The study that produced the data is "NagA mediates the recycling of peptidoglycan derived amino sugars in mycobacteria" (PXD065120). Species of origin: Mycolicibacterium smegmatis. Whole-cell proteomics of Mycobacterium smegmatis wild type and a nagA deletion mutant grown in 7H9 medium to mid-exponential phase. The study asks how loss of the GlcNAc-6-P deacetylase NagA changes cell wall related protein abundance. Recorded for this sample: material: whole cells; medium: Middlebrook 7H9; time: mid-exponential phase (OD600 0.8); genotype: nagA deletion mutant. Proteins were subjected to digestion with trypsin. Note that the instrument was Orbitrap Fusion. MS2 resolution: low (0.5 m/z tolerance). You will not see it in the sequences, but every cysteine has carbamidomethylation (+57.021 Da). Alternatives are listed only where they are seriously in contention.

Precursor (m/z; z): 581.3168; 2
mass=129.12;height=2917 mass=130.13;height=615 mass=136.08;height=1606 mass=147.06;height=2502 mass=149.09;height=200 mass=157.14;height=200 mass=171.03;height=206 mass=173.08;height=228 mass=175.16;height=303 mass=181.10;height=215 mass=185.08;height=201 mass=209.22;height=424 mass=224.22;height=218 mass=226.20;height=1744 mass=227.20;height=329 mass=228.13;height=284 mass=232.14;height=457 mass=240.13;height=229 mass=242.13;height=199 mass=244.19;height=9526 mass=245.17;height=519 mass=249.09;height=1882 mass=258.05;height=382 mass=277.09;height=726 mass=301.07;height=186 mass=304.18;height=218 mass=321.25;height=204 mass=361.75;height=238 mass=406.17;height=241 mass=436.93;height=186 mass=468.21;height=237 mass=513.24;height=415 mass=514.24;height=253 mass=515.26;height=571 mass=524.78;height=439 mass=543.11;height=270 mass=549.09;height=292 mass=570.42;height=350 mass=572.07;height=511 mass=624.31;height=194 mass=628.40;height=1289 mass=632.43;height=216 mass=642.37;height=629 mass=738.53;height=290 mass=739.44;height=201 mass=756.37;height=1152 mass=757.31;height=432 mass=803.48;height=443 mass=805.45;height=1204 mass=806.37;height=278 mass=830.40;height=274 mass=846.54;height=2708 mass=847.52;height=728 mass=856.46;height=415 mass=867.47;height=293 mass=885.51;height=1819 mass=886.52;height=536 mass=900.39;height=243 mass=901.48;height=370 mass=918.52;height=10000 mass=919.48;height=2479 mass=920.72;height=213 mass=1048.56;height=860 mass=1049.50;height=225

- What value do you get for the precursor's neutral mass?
  1160.619 Da, from (m/z − 1.00728) × 2.

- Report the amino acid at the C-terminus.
  Lysine, K.

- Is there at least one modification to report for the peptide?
  No, there is none to report.

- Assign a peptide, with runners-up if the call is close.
  LYEQLRDPK
Probability: 99%
Alternative assignments: nothing close

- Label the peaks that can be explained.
  129.12: y1-H2O, 136.08: imm(Y), 147.06: y1, 226.20: y2-H2O, 244.19: y2, 249.09: a2, 277.09: b2, 406.17: b3, 515.26: y4, 524.78: y8 2+, 628.40: y5, 738.53: y6-H2O, 756.37: y6, 757.31: y6 13C, 803.48: b6, 867.47: y7-H2O, 885.51: y7, 886.52: y7 13C, 900.39: b7-H2O, 901.48: b7-NH3, 918.52: b7, 919.48: b7 13C, 1048.56: y8, 1049.50: y8 13C

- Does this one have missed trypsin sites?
  1 left uncut: after R6.